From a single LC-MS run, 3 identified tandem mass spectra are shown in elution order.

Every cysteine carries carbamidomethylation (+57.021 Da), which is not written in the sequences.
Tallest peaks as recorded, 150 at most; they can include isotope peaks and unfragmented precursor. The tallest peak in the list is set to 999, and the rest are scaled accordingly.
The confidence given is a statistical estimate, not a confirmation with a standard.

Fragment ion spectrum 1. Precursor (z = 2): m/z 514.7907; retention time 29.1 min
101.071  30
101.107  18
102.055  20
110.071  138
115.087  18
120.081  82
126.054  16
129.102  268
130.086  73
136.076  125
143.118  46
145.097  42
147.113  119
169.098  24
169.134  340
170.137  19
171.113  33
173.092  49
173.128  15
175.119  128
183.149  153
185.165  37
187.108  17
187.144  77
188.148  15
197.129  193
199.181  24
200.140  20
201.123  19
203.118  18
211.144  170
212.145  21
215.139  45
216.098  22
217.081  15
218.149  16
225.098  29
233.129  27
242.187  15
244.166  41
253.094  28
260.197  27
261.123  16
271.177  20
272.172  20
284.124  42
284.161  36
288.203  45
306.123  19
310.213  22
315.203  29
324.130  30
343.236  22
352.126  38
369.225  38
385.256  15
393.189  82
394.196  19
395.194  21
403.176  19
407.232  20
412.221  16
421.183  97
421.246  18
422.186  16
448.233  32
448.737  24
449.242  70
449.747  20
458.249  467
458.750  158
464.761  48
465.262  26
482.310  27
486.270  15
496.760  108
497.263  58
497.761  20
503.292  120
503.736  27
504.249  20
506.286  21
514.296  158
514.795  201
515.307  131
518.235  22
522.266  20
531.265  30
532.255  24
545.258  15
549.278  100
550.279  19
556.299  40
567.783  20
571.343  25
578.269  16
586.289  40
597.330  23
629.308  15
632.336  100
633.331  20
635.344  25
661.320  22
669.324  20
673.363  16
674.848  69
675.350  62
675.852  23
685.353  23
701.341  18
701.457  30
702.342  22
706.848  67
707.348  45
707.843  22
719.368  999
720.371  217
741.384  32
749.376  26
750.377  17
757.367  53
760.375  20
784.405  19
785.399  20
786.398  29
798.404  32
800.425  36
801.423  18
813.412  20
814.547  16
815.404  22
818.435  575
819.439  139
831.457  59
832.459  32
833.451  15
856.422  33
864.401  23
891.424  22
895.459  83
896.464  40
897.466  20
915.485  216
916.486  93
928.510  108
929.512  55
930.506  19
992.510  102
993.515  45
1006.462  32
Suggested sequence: LPVSESQIR
ID confidence: almost certain
Observed mass: 1027.567 Da | Residues whose order the peaks leave open: S6-Q7
Peak labels: 719.368 [y(6)]; 818.435 [y(7)]; 458.249 [y(8)^2+]; 169.134 [internal PV-CO]; 720.371 [y(6) isotope]; 915.485 [y(8)]; 197.129 [internal PV]; 211.144 [b(2)]; 458.750 [y(8)^2+ isotope]; 183.149 [a(2)]; 819.439 [y(7) isotope]; 175.119 [y(1)]; 503.292 [y(4)]; 632.336 [y(5)]; 916.486 [y(8) isotope]; 449.242 [y(8)-H2O^2+]; 288.203 [y(2)]; 284.161 [internal PVS]; 800.425 [y(7)-H2O]; 741.384 [b(7)]; 101.071 [immonium Q]; 169.098 [internal VS-H2O]; 310.213 [b(3)]; 702.342 [y(6)-NH3]; 216.098 [internal SQ]; 212.145 [b(2) isotope]; 102.055 [immonium E]; 449.747 [y(8)-H2O^2+ isotope]; 271.177 [y(2)-NH3]; 170.137 [internal PV-CO isotope]; 801.423 [y(7)-H2O isotope]; 187.108 [internal VS]; 486.270 [y(4)-NH3]; 217.081 [internal SE]

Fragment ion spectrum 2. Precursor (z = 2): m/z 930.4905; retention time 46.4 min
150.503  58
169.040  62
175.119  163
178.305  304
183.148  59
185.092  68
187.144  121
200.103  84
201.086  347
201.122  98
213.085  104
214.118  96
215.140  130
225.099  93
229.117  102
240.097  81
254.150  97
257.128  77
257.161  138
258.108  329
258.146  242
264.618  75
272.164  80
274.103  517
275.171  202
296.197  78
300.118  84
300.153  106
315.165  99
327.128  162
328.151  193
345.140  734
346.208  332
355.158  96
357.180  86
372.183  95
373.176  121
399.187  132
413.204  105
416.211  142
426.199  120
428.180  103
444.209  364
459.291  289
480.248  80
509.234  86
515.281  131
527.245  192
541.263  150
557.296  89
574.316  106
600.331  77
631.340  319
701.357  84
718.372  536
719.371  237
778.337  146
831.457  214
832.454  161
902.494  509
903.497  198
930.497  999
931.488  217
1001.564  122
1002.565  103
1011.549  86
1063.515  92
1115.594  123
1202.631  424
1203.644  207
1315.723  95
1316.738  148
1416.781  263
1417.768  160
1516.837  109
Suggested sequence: SGEAVTLSNVAISGDIAQK
ID confidence: almost certain
Observed mass: 1858.966 Da | Residues whose order the peaks leave open: S1-E3, S8-N9, Q18-K19
Peak labels: 345.140 [b(4)]; 718.372 [y(7)]; 274.103 [b(3)]; 902.494 [y(9)]; 1202.631 [y(12)]; 444.209 [b(5)]; 201.086 [internal EA]; 346.208 [y(3)]; 258.108 [internal GEA]; 631.340 [y(6)]; 459.291 [y(4)]; 1416.781 [y(14)]; 258.146 [y(2)-NH3]; 719.371 [y(7) isotope]; 831.457 [y(8)]; 1203.644 [y(12) isotope]; 275.171 [y(2)]; 903.497 [y(9) isotope]; 527.245 [b(6)-H2O]; 327.128 [b(4)-H2O]; 832.454 [y(8) isotope]; 416.211 [a(5)]; 257.161 [y(2)-H2O]; 215.140 [internal TL]; 1001.564 [y(10)]; 187.144 [internal TL-CO]; 426.199 [b(5)-H2O]; 300.153 [internal EAV]; 574.316 [y(5)]; 1002.565 [y(10) isotope]; 229.117 [internal DI]; 315.165 [internal LSN]; 201.122 [internal VT]; 214.118 [internal NV]; 1315.723 [y(13)]; 557.296 [y(5)-NH3]; 200.103 [internal AQ]; 240.097 [internal GEA-H2O]

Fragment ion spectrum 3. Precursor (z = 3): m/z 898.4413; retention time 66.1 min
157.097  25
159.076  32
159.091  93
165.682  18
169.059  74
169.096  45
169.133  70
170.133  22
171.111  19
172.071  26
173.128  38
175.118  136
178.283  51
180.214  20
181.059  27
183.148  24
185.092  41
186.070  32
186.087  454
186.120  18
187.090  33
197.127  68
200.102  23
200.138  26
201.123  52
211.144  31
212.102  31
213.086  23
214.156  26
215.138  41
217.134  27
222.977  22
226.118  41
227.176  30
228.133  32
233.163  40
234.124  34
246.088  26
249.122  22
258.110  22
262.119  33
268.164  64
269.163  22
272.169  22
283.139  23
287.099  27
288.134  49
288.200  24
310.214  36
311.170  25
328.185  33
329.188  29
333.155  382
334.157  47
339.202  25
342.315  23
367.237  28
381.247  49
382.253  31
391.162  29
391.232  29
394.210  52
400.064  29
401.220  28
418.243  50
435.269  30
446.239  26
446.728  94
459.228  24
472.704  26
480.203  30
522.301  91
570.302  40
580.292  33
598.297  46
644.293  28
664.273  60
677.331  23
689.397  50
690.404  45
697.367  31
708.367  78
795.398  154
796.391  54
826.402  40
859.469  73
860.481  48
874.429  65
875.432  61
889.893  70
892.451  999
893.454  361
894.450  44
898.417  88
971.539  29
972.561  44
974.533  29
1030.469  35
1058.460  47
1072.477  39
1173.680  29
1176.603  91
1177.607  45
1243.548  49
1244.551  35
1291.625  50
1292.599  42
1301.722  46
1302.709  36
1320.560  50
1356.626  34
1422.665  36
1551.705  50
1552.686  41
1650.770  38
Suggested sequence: GQFIPVGGTWVEMDGNIPSGESFIR
ID confidence: almost certain
Observed mass: 2692.302 Da | Residues whose order the peaks leave open: G1-Q2, P5-W10, G15-I17, G20-E21
Peak labels: 892.451 [y(8)]; 186.087 [b(2)]; 333.155 [b(3)]; 893.454 [y(8) isotope]; 795.398 [y(7)]; 175.118 [y(1)]; 446.728 [y(8)^2+]; 159.091 [immonium W]; 522.301 [y(4)]; 1176.603 [y(11)]; 708.367 [y(6)]; 169.059 [b(2)-NH3]; 169.133 [internal PV-CO]; 197.127 [internal PV]; 1551.705 [y(14)]; 418.243 [y(3)-NH3]; 1291.625 [y(12)]; 288.134 [internal TW]; 334.157 [b(3) isotope]; 598.297 [internal PVGGTW]; 1177.607 [y(11) isotope]; 894.450 [y(8) 2nd isotope]; 185.092 [internal PS]; 1650.770 [y(15)]; 1422.665 [y(13)]; 310.214 [internal IPV]; 580.292 [y(11)-NH3^2+]; 187.090 [b(2) isotope]; 228.133 [internal NI]; 159.076 [internal GT]; 211.144 [internal IP]; 435.269 [y(3)]; 287.099 [internal DGN]; 172.071 [internal GN]; 200.138 [internal NI-CO]; 446.239 [b(4)]; 311.170 [internal PVGG]; 157.097 [internal VG]; 288.200 [y(2)]; 183.148 [internal IP-CO]

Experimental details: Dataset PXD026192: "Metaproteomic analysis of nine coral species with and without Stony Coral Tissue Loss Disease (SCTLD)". Coral skeleton with tissue was lysed in 5% SDS by brushing and tip sonication, then reduced (DTT), alkylated (CAA) and trypsin-digested on micro S-traps; label-free bottom-up LC-MS/MS on an Orbitrap Fusion Lumos. The sample: organism: Dichocoenia stokesii; material: coral nubbin (tissue with skeleton). The peptides result from digestion with trypsin. Instrument: Orbitrap Fusion Lumos.